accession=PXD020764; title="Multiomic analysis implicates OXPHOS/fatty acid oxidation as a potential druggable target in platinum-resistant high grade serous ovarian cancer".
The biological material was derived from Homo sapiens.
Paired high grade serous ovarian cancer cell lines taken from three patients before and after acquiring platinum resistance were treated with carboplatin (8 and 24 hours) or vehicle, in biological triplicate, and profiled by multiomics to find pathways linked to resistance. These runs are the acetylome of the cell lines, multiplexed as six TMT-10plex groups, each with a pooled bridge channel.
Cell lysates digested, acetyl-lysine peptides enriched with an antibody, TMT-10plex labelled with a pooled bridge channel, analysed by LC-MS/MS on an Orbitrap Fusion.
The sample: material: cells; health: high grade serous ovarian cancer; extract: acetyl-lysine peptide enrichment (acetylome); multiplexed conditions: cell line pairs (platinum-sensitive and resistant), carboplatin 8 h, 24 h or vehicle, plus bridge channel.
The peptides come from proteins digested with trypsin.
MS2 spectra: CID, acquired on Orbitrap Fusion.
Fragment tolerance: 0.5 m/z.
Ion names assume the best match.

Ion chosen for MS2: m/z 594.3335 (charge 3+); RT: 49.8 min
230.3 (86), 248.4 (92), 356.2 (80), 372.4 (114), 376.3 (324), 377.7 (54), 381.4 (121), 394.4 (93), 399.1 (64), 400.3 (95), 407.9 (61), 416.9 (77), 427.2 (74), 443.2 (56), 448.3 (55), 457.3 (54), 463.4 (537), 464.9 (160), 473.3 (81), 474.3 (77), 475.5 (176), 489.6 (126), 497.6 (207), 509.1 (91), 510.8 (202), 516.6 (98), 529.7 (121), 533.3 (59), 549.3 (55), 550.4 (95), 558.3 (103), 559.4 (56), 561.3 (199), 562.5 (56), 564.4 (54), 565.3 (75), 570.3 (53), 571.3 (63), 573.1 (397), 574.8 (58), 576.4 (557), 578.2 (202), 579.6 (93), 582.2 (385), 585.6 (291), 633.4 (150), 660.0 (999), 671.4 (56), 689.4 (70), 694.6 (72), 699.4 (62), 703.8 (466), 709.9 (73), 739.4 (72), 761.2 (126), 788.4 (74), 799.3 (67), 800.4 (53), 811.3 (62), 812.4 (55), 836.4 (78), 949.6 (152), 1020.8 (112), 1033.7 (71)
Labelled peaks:
  376.3 y1 +K[TMT6plex]
  463.4 y2 +S
  633.4 y3 +K[Acetyl]
  381.4 y4++ +Q
  416.9 y5++ +A
  473.3 y6++ +I
  836.4 b5
  949.6 b6 +I
  475.5 b6++
  510.8 b7++ +A
  574.8 b8++ +Q
  660.0 b9++ +K[Acetyl]
  703.8 b10++ +S
  564.4 a3
Proposed peptide: [TMT6plex]-AQYEDIAQK[Acetyl]SK[TMT6plex] - secure, 99%
Mods: a TMT 6/10/11-plex tag on the N-terminus, acetylation on K9 and a TMT 6/10/11-plex tag on K11 | Molecular formula: C73[13C]8H131N17[15N]2O25 | Monoisotopic mass: 1779.9773 Da | Protein match: Keratin, type II cytoskeletal 1 (KRT1, P04264) | Protein positions: 356-366 | Measured neutral mass: 1779.979 Da